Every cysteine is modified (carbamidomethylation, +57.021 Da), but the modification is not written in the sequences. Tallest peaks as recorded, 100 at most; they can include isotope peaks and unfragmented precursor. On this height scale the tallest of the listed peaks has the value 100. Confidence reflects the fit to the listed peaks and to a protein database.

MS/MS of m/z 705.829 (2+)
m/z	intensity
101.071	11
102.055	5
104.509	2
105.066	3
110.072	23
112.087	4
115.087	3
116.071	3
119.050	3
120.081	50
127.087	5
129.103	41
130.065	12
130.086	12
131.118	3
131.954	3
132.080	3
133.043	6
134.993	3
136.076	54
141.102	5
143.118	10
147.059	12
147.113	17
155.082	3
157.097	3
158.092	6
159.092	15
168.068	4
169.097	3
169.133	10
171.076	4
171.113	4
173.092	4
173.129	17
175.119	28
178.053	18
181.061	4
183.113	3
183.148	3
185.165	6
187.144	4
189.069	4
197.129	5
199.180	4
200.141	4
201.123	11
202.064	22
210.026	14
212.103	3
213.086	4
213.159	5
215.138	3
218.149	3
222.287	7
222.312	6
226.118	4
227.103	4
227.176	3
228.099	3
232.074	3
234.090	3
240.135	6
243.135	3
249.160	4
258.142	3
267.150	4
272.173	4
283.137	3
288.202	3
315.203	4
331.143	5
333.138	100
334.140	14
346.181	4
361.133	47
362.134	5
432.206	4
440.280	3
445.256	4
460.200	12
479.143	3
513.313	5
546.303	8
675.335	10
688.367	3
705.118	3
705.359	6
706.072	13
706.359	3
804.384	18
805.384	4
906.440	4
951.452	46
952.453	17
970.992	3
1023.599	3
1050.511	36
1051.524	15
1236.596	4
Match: (+43.01)-MWVFEETVNGR (near certain)
Modifications: carbamylation on the N-terminus; Elemental formula: C62H91N17O19S; Explained intensity: 51%; Bond coverage: 9 of 10; Protein: Glycerol-3-phosphate dehydrogenase 1-like protein (GPD1L, Q8N335); Residues: 40-50; Species: Homo sapiens
Marked peaks:
175.119 → y1 +R
346.181 → y3 +NG
445.256 → y4 +V
546.303 → y5 +T
675.335 → y6 +E
804.384 → y7 +E
951.452 → y8 +F
1050.511 → y9 +V
1236.596 → y10 +W
361.133 → b2 +(+43.01)-MW
460.200 → b3 +V
158.092 → y1-NH3
147.059 → a1
333.138 → a2
432.206 → a3
173.129 → int TV-CO
183.113 → int TV-H2O
201.123 → int TV
102.055 → E immonium
112.087 → R-NH3 immonium
120.081 → F immonium
159.092 → W immonium
334.140 → a2 isotope
362.134 → b2 isotope
805.384 → y7 isotope
952.453 → y8 isotope
1051.524 → y9 isotope

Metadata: organism=Homo sapiens. Conditions of this sample: material: colon tissue; method: LC-MS/MS, Q Exactive HF. Enzyme used for proteolysis: trypsin. How were the ions fragmented? By HCD.